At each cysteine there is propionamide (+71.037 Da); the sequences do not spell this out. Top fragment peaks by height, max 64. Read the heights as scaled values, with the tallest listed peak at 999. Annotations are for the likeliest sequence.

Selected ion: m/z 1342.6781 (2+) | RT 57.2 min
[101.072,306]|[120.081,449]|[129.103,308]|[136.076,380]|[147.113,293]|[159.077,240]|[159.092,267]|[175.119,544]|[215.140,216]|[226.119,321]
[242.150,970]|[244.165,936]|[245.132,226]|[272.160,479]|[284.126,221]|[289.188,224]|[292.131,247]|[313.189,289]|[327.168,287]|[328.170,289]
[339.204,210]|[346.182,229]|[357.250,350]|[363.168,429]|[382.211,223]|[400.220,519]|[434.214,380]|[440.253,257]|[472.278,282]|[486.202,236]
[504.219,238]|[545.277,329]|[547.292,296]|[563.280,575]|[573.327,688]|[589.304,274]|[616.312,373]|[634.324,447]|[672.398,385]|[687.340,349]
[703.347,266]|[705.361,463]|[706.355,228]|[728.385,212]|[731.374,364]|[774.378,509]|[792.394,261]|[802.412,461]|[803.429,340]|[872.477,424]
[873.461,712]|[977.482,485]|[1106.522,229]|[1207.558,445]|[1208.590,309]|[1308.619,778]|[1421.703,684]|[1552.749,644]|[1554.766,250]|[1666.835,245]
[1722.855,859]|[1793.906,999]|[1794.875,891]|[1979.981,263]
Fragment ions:
mz,ion
147.113,y1
244.165,y2
357.250,y3
472.278,y4
573.327,y5
672.398,y6
803.429,y7
977.482,y8
1106.522,y9
1207.558,y10
1308.619,y11
1421.703,y12
1552.749,y13
1722.855,y15
1793.906,y16
1979.981,y18
159.077,b2
272.160,b3
400.220,b4
563.280,b5
634.324,b6
705.361,b7
792.394,b8
129.103,y1-H2O
382.211,b4-H2O
545.277,b5-H2O
616.312,b6-H2O
687.340,b7-H2O
774.378,b8-H2O
873.461,b9-H2O
215.140,internal IT
242.150,internal LQ
245.132,internal LM
292.131,internal QY
313.189,internal ALQ
328.170,internal MIT-H2O
346.182,internal MIT
363.168,internal QYA
101.072,immonium Q
136.076,immonium Y
Assignment: SALQYAASVAGLMITTECMVTDLPK
Conf.: 99%
Elemental formula: C116H194N28O38S3; Calculated monoisotopic mass: 2683.3271 Da; Explained intensity: 70%; Bond coverage: 22 of 24; Observed mass: 2683.342 Da; Order not shown by the fragments: S1-A2, G11-L12

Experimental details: Protein digestion was performed with trypsin. Data were collected on Q Exactive.